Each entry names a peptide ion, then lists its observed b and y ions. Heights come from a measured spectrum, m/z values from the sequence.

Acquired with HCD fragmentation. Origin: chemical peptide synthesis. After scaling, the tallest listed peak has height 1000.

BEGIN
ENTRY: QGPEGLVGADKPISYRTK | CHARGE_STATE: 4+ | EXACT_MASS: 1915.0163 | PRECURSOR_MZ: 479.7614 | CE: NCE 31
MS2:
'147.113' '59' y1
'186.087' '19' b2
'283.140' '12' b3
'284.166' '63' y4++
'393.556' '25' y10+++
'412.563' '91' y11+++
'432.751' '59' y7++
'445.586' '117' y12+++
'469.204' '69' b5
'496.798' '100' y8++
'502.288' '23' y14+++
'577.653' '30' y16+++
'582.288' '195' b6
'589.830' '95' y10++
'596.660' '17' y17+++
'618.341' '1000' y11++
'654.357' '69' y5
'667.875' '256' y12++
'752.928' '30' y14++
'767.441' '30' y6
'864.494' '278' y7
END

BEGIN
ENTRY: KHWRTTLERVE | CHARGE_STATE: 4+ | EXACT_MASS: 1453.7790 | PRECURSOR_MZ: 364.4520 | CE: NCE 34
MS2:
'133.584' '15' b2++
'148.060' '518' y1
'237.135' '20' b5+++
'247.129' '113' y2
'266.161' '59' b2
'270.817' '23' b6+++
'304.674' '25' b4++
'351.526' '26' b8+++
'355.198' '130' b5++
'397.216' '304' y9+++
'403.230' '719' y3
'403.560' '206' b9+++
'405.722' '292' b6++
'462.264' '94' b7++
'502.280' '51' y8++
'526.785' '205' b8++
'532.273' '1000' y4
'595.320' '64' y9++
'645.357' '49' y5
'746.404' '39' y6
END

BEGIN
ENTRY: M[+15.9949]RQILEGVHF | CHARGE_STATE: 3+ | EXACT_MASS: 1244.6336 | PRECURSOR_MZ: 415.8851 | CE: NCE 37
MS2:
'166.086' '97' y1
'216.605' '128' b3++
'303.145' '1000' y2
'304.144' '384' b2
'351.184' '44' y6++
'402.214' '46' y3
'432.202' '768' b3
'459.235' '164' y4
'545.286' '592' b4
'588.278' '173' y5
'658.370' '46' b5
'701.362' '48' y6
END

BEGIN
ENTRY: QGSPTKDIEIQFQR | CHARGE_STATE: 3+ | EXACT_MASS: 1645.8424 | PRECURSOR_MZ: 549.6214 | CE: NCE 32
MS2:
'175.119' '146' y1
'186.087' '88' b2
'225.627' '24' y3++
'273.119' '63' b3
'289.656' '23' y4++
'303.178' '126' y2
'346.198' '45' y5++
'357.674' '14' b7++
'450.246' '666' y3
'478.738' '17' b9++
'535.280' '9' b10++
'578.305' '1000' y4
'588.822' '65' y9++
'639.346' '36' y10++
'687.872' '179' y11++
'691.389' '602' y5
'731.388' '103' y12++
'759.899' '63' y13++
'820.431' '366' y6
'827.426' '21' b8
'933.515' '107' y7
'956.468' '62' b9
'1048.542' '130' y8
'1069.552' '11' b10
'1176.637' '27' y9
'1277.685' '13' y10
END

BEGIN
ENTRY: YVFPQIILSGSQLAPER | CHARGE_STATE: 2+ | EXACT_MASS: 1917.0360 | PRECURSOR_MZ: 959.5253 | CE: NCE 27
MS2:
'175.119' '30' y1
'263.139' '258' b2
'304.162' '4' y2
'401.214' '446' y3
'410.207' '93' b3
'472.251' '156' y4
'507.260' '11' b4
'585.336' '65' y5
'635.319' '42' b5
'706.399' '14' y13++
'713.394' '35' y6
'748.403' '156' b6
'754.925' '1000' y14++
'800.426' '51' y7
'828.459' '557' y15++
'857.448' '226' y8
'861.487' '95' b7
'944.480' '344' y9
'974.571' '64' b8
'1057.564' '333' y10
'1061.603' '28' b9
'1118.625' '3' b10
'1170.648' '326' y11
'1205.656' '6' b11
'1283.732' '116' y12
'1333.715' '7' b12
'1411.790' '30' y13
'1446.799' '17' b13
'1508.843' '168' y14
'1517.836' '37' b14
'1655.911' '22' y15
END

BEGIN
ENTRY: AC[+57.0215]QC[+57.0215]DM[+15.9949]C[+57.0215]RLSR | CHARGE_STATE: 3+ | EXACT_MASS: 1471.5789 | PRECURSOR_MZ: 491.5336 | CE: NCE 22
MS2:
'175.119' '2' y1
'232.075' '221' b2
'262.151' '2' y2
'266.172' '2' y4++
'346.187' '7' y5++
'360.134' '23' b3
'375.235' '2' y3
'419.705' '35' y6++
'477.218' '59' y7++
'520.164' '8' b4
'557.234' '254' y8++
'621.263' '1000' y9++
'635.191' '6' b5
'701.278' '43' y10++
END

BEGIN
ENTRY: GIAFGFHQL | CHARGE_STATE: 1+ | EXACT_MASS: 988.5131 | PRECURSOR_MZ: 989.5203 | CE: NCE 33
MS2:
'171.113' '123' b2
'242.150' '501' b3
'260.160' '197' y2
'397.219' '1000' y3
'446.240' '97' b5
'544.288' '66' y4
'593.308' '110' b6
'601.309' '192' y5
'730.367' '541' b7
'748.378' '197' y6
'819.415' '174' y7
'858.426' '332' b8
END

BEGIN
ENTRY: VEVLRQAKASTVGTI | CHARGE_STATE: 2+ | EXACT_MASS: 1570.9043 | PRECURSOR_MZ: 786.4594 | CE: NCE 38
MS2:
'132.102' '142' y1
'229.118' '1000' b2
'233.150' '214' y2
'290.171' '62' y3
'328.187' '266' b3
'398.737' '32' b7++
'441.271' '55' b4
'498.303' '293' b9++
'541.819' '95' b10++
'592.343' '87' b11++
'597.372' '333' b5
'672.404' '34' y13++
'725.430' '211' b6
'796.468' '657' b7
'924.562' '446' b8
'995.600' '264' b9
'1082.632' '146' b10
'1131.648' '30' y11
'1183.679' '115' b11
'1244.732' '33' y12
'1282.748' '35' b12
'1339.769' '48' b13
END

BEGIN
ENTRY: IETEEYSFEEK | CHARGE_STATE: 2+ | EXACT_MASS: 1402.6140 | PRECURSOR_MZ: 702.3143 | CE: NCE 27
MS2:
'147.113' '283' y1
'243.134' '916' b2
'344.182' '102' b3
'552.266' '134' y4
'581.251' '166' y9++
'639.298' '339' y5
'802.362' '429' y6
'931.404' '497' y7
'1060.447' '271' y8
'1161.495' '1000' y9
'1290.537' '196' y10
END

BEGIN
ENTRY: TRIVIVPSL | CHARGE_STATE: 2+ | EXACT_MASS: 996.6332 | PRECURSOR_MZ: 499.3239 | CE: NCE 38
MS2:
'132.102' '95' y1
'219.134' '214' y2
'235.658' '5' b4++
'258.156' '70' b2
'316.187' '534' y3
'371.240' '42' b3
'415.255' '20' y4
'470.309' '292' b4
'583.393' '1000' b5
'682.461' '853' b6
'866.546' '55' b8
END

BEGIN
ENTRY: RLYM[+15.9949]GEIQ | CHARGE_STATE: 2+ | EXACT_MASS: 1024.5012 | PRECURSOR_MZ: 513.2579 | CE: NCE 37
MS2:
'147.076' '485' y1
'260.160' '90' y2
'270.192' '44' b2
'290.649' '167' b4++
'319.160' '28' b5++
'383.681' '5' b6++
'433.256' '250' b3
'580.291' '209' b4
'637.313' '347' b5
'766.355' '1000' b6
'879.439' '99' b7
END